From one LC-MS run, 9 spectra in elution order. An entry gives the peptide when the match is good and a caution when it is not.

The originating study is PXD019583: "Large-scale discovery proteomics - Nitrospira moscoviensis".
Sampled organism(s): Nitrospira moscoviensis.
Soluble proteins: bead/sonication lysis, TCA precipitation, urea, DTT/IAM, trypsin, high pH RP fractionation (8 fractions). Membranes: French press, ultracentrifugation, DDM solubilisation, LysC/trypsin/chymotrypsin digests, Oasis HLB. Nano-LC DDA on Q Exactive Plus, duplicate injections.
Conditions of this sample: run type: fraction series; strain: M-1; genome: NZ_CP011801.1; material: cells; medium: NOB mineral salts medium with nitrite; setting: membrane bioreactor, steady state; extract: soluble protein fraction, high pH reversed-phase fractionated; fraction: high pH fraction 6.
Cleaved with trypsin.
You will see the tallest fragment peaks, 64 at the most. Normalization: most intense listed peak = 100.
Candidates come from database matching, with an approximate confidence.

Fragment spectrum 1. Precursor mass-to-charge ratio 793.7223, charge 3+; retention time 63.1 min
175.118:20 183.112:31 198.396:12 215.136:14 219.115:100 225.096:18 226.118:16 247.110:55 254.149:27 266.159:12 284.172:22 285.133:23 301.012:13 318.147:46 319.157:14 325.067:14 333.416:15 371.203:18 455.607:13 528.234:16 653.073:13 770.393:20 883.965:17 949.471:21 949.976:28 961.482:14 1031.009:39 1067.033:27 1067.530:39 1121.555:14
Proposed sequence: M[Oxidation]VAYMNITDRADLANLAQSHK at M+1 - 0.90
Formula: C100H164N30O33S2; Neutral mass: 2378.145 Da (M+1 peak)
Fragment annotation:
mz,ion
183.112,b2-CH4SO
219.115,a2
225.096,internal SH
247.110,b2
254.149,b3-CH4SO
266.159,y2-H2O
284.172,y2
318.147,b3
371.203,y3
770.393,y14(2+)
883.965,y16(2+)
949.471,y17(2+)
949.976,y17(2+) 13C
1031.009,y18(2+)

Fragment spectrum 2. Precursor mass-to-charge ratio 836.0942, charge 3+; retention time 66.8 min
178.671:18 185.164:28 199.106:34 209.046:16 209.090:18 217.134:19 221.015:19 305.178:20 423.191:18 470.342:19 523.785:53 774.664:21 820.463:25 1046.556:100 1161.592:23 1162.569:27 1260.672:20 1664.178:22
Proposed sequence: TPVGNKEPFFQVDPEFRGEALK at M+1 - 0.60
Neutral mass: 2505.261 Da (M+1 peak)
Fragment annotation:
mz,ion
199.106,b2
523.785,y9(2+)
820.463,y7
1046.556,y9
1161.592,y10
1260.672,y11

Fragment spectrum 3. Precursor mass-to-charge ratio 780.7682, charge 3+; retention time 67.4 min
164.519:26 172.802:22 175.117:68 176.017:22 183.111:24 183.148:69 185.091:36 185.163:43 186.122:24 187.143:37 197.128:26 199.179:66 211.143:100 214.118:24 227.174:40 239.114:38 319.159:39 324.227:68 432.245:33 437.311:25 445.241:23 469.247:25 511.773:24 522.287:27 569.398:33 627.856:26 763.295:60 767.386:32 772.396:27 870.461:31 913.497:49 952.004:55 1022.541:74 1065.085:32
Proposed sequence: LPLIYAGNKDARPQIASVLGDK at M+1 - 0.90
Formula: C105H175N29O31; Neutral mass: 2339.283 Da (M+1 peak)
Fragment annotation:
mz,ion
183.148,a2
211.143,b2
319.159,y3
324.227,b3
432.245,y4
437.311,b4
627.856,y12(2+)
870.461,y17(2+)
913.497,y9-NH3
952.004,y18(2+)
1065.085,y20(2+)

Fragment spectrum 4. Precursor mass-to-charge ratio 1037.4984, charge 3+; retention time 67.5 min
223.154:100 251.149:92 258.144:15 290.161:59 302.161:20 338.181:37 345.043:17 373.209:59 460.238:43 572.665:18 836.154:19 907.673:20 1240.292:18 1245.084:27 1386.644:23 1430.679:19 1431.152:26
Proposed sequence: HLSPDAPALWC[Carbamidomethyl]GDMNVAPRPIDVHSPEK at M+1 - 0.55
Neutral mass: 3109.473 Da (M+1 peak)
Fragment annotation:
mz,ion
223.154,a2
251.149,b2
258.144,y2-H2O
338.181,b3
373.209,y3
460.238,y4
1245.084,y22(2+)
1386.644,y25(2+)

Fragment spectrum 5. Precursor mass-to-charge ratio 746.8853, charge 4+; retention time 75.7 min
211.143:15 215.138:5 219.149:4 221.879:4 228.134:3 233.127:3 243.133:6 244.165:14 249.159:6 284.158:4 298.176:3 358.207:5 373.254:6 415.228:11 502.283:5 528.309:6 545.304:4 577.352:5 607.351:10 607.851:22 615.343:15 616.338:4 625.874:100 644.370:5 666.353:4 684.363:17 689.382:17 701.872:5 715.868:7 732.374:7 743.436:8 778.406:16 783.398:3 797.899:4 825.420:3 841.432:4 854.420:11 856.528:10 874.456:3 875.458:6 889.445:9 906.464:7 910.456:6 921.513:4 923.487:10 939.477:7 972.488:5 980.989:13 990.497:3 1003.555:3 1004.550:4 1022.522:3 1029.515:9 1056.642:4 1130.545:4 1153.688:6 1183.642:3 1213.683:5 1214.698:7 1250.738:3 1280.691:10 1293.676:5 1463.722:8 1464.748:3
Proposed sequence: EAVRLDPELAQAHYNLGTVQYSLGNPK at M+1 - 0.99
Formula: C132H207N37O42; Neutral mass: 2983.512 Da (M+1 peak)
Fragment annotation:
mz,ion
244.165,y2
358.207,y3
415.228,y4
528.309,y5
615.343,y6
666.353,b6-H2O
684.363,b6
715.868,b13(2+)
778.406,y7
854.420,b15(2+)
889.445,y8-NH3
906.464,y8
910.456,b8
939.477,b17(2+)
972.488,y18-NH3(2+)
980.989,y18(2+)
1293.676,b12

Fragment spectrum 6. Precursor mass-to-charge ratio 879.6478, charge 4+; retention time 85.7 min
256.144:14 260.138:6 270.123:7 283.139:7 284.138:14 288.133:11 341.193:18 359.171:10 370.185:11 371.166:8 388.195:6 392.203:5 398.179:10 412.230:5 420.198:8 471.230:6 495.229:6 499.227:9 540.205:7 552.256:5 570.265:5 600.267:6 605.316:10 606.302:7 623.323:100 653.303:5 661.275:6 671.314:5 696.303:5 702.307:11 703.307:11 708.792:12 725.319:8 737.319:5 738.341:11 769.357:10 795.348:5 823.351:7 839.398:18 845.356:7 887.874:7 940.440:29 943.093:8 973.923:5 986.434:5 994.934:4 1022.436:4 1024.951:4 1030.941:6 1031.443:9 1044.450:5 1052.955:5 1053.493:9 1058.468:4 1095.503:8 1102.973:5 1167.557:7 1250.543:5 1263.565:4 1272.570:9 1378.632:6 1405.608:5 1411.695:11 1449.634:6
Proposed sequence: AGTWTATPWSGAGLAVHTGEDPFNITTDPNAHGK plus a calcium ion in place of two protons (+37.947 Da), site not determined - 0.20; else AGTWTATPWSGAGIAVHTGEDPFNITTDPNAHGK with a calcium ion in place of two protons (+37.947 Da); the site is not settled - 0.20
I/L variants: identical fragment masses.
Neutral mass: 3514.562 Da
Fragment annotation for the first candidate:
mz,ion
256.144,internal PW-CO
260.138,internal TW-CO
270.123,internal TW-H2O
283.139,internal PNA
284.138,internal PW
288.133,internal TW
341.193,y3
359.171,internal WTA
398.179,b4-H2O
412.230,y4
420.198,y8(2+)
471.230,y13(3+)
499.227,b5-H2O
570.265,b6-H2O
606.302,y6-NH3
623.323,y6
671.314,b7-H2O
738.341,y7
839.398,y8
940.440,y9
943.093,y27(3+)
986.434,b20-H2O(2+)
994.934,y18(2+)
1044.450,y19(2+)
1052.955,b21(2+)
1167.557,y11
1263.565,y25-H2O(2+)
1272.570,y25(2+)
1405.608,y27-NH3(2+)
1411.695,y13

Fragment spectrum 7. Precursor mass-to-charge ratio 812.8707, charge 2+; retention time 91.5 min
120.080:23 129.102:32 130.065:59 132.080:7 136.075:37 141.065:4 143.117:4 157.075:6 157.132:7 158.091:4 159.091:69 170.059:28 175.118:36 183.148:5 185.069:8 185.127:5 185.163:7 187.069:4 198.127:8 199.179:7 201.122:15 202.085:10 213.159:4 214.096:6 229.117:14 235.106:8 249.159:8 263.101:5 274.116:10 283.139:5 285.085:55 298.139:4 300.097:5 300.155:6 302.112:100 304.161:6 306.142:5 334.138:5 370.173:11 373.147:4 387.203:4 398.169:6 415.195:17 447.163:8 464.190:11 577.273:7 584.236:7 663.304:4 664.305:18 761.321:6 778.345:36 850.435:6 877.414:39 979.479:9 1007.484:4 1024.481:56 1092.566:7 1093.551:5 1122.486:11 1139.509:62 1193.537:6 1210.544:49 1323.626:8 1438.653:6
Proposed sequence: WDIAN[Deamidated]FVNSLC[Carbamidomethyl]ER - 0.99
Formula: C71H105N19O23S; Neutral mass: 1623.727 Da
Fragment annotation:
mz,ion
120.080,imm(F)
157.132,internal IA-CO
158.091,y1-NH3
159.091,imm(W)
175.118,y1
185.127,internal IA
187.069,internal AN[Deamidated]
201.122,internal SL
229.117,internal DI
235.106,internal N[Deamidated]F-CO
263.101,internal N[Deamidated]F
274.116,a2
300.155,internal DIA
302.112,b2
304.161,y2
334.138,internal AN[Deamidated]F
387.203,a3
415.195,b3
447.163,y3-NH3
464.190,y3
577.273,y4
584.236,b5-NH3
664.305,y5
761.321,y6-NH3
778.345,y6
877.414,y7
1024.481,y8
1122.486,y9-NH3
1139.509,y9
1210.544,y10
1323.626,y11
1438.653,y12

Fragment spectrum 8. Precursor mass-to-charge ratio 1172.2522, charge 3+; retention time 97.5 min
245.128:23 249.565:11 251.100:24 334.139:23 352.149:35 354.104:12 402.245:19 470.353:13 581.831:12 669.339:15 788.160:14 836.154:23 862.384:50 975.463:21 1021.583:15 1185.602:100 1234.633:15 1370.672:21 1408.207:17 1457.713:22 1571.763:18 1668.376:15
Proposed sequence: SYTMPFYSGIKEGGVVIINSGQPLLSEEDVQR at M+1 - 0.90
Formula: C156H245N39O51S; Neutral mass: 3513.735 Da (M+1 peak)
Fragment annotation:
mz,ion
245.128,internal PF
251.100,b2
334.139,b3-H2O
352.149,b3
402.245,y3
669.339,internal PLLSEE
862.384,y7
975.463,y8
1185.602,y10
1370.672,y12
1457.713,y13
1571.763,y14

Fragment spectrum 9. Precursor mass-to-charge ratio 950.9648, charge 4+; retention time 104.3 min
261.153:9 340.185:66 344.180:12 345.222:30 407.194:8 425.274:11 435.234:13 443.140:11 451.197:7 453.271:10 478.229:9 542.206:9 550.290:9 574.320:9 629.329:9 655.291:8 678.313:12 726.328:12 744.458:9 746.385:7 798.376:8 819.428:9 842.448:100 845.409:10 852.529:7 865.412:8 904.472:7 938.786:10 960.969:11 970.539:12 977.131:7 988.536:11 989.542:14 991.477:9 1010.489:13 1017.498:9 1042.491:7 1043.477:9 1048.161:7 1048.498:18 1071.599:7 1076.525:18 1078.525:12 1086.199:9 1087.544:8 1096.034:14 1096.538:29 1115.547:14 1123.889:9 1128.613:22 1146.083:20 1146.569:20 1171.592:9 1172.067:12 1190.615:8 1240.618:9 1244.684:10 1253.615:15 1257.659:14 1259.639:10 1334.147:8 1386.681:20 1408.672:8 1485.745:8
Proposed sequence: GFPELINVDFTSHLEEQLDEVEEGTKPWVDAVR at M+2 - 0.85
Formula: C170H256N42O57; Neutral mass: 3799.830 Da (M+2 peak)
Fragment annotation:
mz,ion
340.185,internal PEL
345.222,y3
453.271,internal PELI
629.329,y11(2+)
842.448,y7
865.412,y15(2+)
938.786,y24(3+)
970.539,y8
977.131,y25(3+)
1048.161,y27(3+)
1048.498,y27(3+) 13C
1071.599,y9
1115.547,b10-NH3
1128.613,y10
1171.592,y20(2+)
1240.618,y11-NH3
1257.659,y11
1334.147,y23(2+)
1386.681,y12
1485.745,y13